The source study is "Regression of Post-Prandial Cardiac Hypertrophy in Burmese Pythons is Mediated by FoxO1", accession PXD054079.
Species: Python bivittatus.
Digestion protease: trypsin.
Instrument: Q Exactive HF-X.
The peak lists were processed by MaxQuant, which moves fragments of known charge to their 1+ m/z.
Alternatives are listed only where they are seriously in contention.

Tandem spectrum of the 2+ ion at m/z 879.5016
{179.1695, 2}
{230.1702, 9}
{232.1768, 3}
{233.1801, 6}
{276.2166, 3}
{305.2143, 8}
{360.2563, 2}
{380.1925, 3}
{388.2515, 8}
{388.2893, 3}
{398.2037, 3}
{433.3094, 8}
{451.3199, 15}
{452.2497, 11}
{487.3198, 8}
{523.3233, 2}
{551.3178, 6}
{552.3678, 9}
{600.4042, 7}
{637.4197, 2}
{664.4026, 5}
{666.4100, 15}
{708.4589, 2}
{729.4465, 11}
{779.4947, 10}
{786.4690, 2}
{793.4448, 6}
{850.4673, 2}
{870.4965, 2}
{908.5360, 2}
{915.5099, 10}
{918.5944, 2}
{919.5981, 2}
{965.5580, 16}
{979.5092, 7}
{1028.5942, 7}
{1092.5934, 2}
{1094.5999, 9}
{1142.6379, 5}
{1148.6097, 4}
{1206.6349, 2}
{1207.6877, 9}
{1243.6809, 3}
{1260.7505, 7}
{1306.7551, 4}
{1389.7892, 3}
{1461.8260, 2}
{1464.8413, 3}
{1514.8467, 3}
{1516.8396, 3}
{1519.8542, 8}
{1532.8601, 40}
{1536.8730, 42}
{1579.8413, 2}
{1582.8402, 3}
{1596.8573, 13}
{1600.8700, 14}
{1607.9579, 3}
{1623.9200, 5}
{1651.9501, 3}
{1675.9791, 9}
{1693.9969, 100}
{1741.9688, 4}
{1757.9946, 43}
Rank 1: (tmtpro)-M(ox)VLEGEINTK(tmtpro) (99%)
Bonds covered: 9 of 9; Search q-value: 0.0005; Organism: Python bivittatus; Stretches of unproven order: none
Peaks accounted for:
* 451.3199 = y1
* 552.3678 = y2
* 666.4100 = y3
* 779.4947 = y4
* 908.5360 = y5
* 965.5580 = y6
* 1094.5999 = y7
* 1207.6877 = y8
* 1306.7551 = y9
* 452.2497 = b1
* 551.3178 = b2
* 664.4026 = b3
* 793.4448 = b4
* 850.4673 = b5
* 979.5092 = b6
* 1092.5934 = b7
* 1206.6349 = b8
* 433.3094 = y1-18
* 487.3198 = b2-64
* 600.4042 = b3-64
* 729.4465 = b4-64
* 786.4690 = b5-64
* 915.5099 = b6-64
* 1028.5942 = b7-64
* 1142.6379 = b8-64
* 1243.6809 = b9-64
* 523.3233 = a2
* 870.4965 = precursor-18^2+
* 1757.9946 = precursor
* 305.2143 = tag ion